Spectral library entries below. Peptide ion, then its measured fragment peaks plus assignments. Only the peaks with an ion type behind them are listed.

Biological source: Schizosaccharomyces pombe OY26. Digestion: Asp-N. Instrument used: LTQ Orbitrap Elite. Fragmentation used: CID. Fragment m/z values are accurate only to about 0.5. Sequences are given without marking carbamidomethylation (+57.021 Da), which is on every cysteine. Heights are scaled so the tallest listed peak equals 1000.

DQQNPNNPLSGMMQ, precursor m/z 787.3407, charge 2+
-----
* picco 469.2 int. 146 [b4-NH3]
* picco 486.2 int. 515 [b4]
* picco 553.3 int. 355 [y5]
* picco 697.3 int. 197 [b6]
* picco 745.4 int. 305 [y7-H2O]
* picco 763.5 int. 198 [y7]
* picco 794.2 int. 286 [b7-NH3]
* picco 795.4 int. 189 [b7-NH3 M+1]
* picco 811.3 int. 745 [b7]
* picco 812.2 int. 264 [b7 M+1]
* picco 1004.4 int. 161 [b9-NH3]
* picco 1021.4 int. 444 [b9]
* picco 1088.5 int. 1000 [y10]
* picco 1089.5 int. 371 [y10 M+1]
* picco 1108.5 int. 242 [b10]
* picco 1202.5 int. 257 [y11]
* picco 1279.5 int. 126 [b12-NH3]
* picco 1296.6 int. 261 [b12]
* picco 1427.6 int. 272 [b13]
-----
Estimated probability: 99%